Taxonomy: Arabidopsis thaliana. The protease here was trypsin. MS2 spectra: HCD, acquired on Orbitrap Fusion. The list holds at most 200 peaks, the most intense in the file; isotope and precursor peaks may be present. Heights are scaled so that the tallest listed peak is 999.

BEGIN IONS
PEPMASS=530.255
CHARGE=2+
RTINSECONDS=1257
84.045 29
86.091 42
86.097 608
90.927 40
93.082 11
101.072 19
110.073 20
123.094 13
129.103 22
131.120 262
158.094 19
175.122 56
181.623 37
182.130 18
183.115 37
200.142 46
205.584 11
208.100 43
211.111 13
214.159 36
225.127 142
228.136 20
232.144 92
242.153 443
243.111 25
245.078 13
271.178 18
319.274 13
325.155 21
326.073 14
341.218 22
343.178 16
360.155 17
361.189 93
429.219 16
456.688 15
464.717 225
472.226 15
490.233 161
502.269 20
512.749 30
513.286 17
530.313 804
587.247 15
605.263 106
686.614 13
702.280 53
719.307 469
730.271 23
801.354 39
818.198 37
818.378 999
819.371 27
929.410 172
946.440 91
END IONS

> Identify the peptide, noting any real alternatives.
* IQVNDEEGR - 0.99

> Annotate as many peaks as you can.
84.05 (E-18 immonium), 86.10 (L/I immonium), 101.07 (Q immonium), 158.09 (y1-17), 175.12 (y1), 200.14 (int QV-28), 214.16 (a2), 225.13 (b2-17), 228.14 (int QV), 232.14 (y2), 242.15 (b2), 343.18 (y3-18), 360.16 (y6^2+), 361.19 (y3), 464.72 (y8-18^2+), 472.23 (y4-18), 490.23 (y4), 587.25 (y5-18), 605.26 (y5), 702.28 (y6-17), 719.31 (y6), 801.35 (y7-17), 818.38 (y7), 929.41 (y8-17), 946.44 (y8)

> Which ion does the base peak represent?
The signal at m/z 818.378 is annotated y7: the last 7 residues (VNDEEGR), charge 1+.